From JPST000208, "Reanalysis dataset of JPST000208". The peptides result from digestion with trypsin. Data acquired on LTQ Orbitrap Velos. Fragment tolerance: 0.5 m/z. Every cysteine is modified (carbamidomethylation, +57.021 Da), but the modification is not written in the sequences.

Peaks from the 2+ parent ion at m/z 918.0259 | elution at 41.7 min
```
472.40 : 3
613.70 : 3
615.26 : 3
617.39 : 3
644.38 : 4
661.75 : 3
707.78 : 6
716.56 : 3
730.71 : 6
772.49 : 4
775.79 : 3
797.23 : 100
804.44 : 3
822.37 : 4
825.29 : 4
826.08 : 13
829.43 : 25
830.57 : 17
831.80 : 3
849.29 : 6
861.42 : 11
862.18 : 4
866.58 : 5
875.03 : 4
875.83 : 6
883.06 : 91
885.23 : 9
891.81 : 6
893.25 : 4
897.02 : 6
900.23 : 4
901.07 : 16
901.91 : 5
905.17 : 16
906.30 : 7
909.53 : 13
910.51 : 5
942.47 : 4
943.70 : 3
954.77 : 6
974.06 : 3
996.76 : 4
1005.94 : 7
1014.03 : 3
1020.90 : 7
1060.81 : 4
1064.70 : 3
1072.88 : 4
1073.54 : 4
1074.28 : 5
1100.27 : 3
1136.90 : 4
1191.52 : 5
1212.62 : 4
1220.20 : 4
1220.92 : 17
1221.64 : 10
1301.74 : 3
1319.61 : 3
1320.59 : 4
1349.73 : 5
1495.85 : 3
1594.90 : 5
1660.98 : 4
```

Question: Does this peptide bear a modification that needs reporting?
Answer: No, there is none to report.

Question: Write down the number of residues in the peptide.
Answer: 15 residues.

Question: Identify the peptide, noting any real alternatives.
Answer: NKPFKFMLGKQEVIR
Estimated confidence: 99%

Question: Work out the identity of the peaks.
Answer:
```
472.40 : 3 [unknown]
613.70 : 3 [unknown]
615.26 : 3 [b5]
617.39 : 3 [unknown]
644.38 : 4 [y5]
661.75 : 3 [unknown]
707.78 : 6 [unknown]
716.56 : 3 [unknown]
730.71 : 6 [unknown]
772.49 : 4 [y6]
775.79 : 3 [unknown]
797.23 : 100 [y13²⁺]
804.44 : 3 [unknown]
822.37 : 4 [unknown]
825.29 : 4 [unknown]
826.08 : 13 [unknown]
829.43 : 25 [y7]
830.57 : 17 [y7 isotope]
831.80 : 3 [unknown]
849.29 : 6 [unknown]
861.42 : 11 [y14²⁺]
862.18 : 4 [unknown]
866.58 : 5 [unknown]
875.03 : 4 [unknown]
875.83 : 6 [unknown]
883.06 : 91 [unknown]
885.23 : 9 [unknown]
891.81 : 6 [unknown]
893.25 : 4 [b7]
897.02 : 6 [unknown]
900.23 : 4 [unknown]
901.07 : 16 [unknown]
901.91 : 5 [unknown]
905.17 : 16 [unknown]
906.30 : 7 [unknown]
909.53 : 13 [unknown]
910.51 : 5 [unknown]
942.47 : 4 [y8]
943.70 : 3 [unknown]
954.77 : 6 [unknown]
974.06 : 3 [unknown]
996.76 : 4 [unknown]
1005.94 : 7 [unknown]
1014.03 : 3 [unknown]
1020.90 : 7 [unknown]
1060.81 : 4 [unknown]
1064.70 : 3 [unknown]
1072.88 : 4 [unknown]
1073.54 : 4 [y9]
1074.28 : 5 [unknown]
1100.27 : 3 [unknown]
1136.90 : 4 [unknown]
1191.52 : 5 [b10]
1212.62 : 4 [unknown]
1220.20 : 4 [unknown]
1220.92 : 17 [y10]
1221.64 : 10 [unknown]
1301.74 : 3 [b11-H2O]
1319.61 : 3 [b11]
1320.59 : 4 [unknown]
1349.73 : 5 [unknown]
1495.85 : 3 [y12]
1594.90 : 5 [unknown]
1660.98 : 4 [b14]
```

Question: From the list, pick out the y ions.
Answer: y5, y6, y7, y8, y9, y10, y12, y13 and y14.

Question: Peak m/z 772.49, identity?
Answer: Peak m/z 772.49 -> y6: the last 6 residues (KQEVIR), charge 1+.

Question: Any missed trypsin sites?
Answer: Uncut after K5 and K10; total 2.